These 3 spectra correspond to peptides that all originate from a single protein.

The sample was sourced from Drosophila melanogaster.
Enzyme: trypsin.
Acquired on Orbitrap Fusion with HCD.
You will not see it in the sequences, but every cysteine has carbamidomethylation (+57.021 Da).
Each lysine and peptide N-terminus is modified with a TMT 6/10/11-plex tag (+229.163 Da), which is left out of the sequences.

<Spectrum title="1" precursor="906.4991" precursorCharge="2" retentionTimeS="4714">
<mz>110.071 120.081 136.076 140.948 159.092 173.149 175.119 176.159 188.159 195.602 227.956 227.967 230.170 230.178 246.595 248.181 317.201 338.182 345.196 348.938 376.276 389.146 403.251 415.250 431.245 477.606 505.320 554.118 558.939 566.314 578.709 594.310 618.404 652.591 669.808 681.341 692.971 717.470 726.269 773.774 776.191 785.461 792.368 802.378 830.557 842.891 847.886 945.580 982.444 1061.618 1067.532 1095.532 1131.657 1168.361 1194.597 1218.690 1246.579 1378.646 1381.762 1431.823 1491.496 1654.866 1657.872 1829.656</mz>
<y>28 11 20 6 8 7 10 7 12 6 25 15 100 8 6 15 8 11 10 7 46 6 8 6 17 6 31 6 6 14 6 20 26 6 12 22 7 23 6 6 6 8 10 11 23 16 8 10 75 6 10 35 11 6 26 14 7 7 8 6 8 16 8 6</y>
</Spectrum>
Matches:
1) SNYSWDIVIEK - 0.99
Ions assigned: 136.076 (imm Y), 159.092 (imm W), 230.170 (cleaved tag), 317.201 (b1), 376.276 (y1), 389.146 (int(SWD)), 403.251 (a2), 431.245 (b2), 505.320 (y2), 566.314 (a3), 594.310 (b3), 618.404 (y3), 681.341 (b4), 717.470 (y4), 830.557 (y5), 945.580 (y6), 982.444 (b6), 1067.532 (a7), 1095.532 (b7), 1131.657 (y7), 1194.597 (b8), 1218.690 (y8), 1381.762 (y9)

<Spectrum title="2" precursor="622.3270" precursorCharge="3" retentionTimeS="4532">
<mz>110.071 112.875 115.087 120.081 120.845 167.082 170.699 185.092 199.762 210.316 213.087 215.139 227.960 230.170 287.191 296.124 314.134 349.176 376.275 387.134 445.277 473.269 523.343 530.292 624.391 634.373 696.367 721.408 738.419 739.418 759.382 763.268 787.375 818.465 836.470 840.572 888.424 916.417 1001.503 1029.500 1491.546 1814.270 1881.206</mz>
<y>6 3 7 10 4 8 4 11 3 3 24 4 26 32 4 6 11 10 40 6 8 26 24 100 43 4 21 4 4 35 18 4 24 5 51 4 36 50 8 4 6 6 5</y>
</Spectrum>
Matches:
1) GWGPCELPDTFK - 0.99
Ions assigned: 120.081 (imm F), 185.092 (int(PD-CO)), 213.087 (int(PD)), 230.170 (cleaved tag), 287.191 (b1), 296.124 (int(PDT-H2O)), 314.134 (int(PDT)), 376.275 (y1), 387.134 (int(PCE)), 445.277 (a2), 473.269 (b2), 523.343 (y2), 530.292 (b3), 624.391 (y3), 721.408 (y4-H2O), 739.418 (y4), 759.382 (a5), 787.375 (b5), 818.465 (y5-H2O), 836.470 (y5), 888.424 (a6), 916.417 (b6), 1001.503 (a7), 1029.500 (b7)

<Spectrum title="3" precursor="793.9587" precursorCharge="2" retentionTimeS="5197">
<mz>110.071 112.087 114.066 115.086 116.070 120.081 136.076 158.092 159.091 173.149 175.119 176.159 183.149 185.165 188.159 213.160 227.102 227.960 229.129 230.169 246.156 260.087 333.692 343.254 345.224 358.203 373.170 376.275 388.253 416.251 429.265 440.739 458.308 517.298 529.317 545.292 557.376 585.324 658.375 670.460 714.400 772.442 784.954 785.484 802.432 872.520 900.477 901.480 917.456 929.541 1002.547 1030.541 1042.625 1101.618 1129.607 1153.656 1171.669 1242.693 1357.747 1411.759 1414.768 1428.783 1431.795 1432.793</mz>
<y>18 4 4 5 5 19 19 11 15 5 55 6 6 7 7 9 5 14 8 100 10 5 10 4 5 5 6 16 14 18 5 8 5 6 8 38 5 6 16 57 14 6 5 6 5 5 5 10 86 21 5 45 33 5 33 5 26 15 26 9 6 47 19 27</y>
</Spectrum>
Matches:
1) WELGSDIVLVAR - 0.99
Ions assigned: 112.087 (imm R-NH3), 158.092 (y1-NH3), 159.091 (imm W), 175.119 (y1), 185.165 (int(IV-CO)), 213.160 (int(IV)), 229.129 (y2-NH3), 230.169 (cleaved tag), 246.156 (y2), 260.087 (int(GSD)), 345.224 (y3), 373.170 (int(LGSD)), 388.253 (a1), 416.251 (b1), 458.308 (y4), 517.298 (a2), 545.292 (b2), 557.376 (y5), 658.375 (b3), 670.460 (y6), 784.954 (prec-H2O++), 785.484 (y7), 802.432 (b5), 872.520 (y8), 917.456 (b6), 929.541 (y9), 1002.547 (a7), 1030.541 (b7), 1042.625 (y10), 1101.618 (a8), 1129.607 (b8), 1153.656 (y11-H2O), 1171.669 (y11), 1242.693 (b9)

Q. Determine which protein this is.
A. Eukaryotic translation initiation factor 3 subunit D-1 (eIF3d1, Q9VCK0).

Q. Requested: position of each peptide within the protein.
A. GWGPCELPDTFK (25-36), SNYSWDIVIEK (267-277), WELGSDIVLVAR (370-381).

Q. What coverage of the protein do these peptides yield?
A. 6% of the sequence (35 out of 560 residues).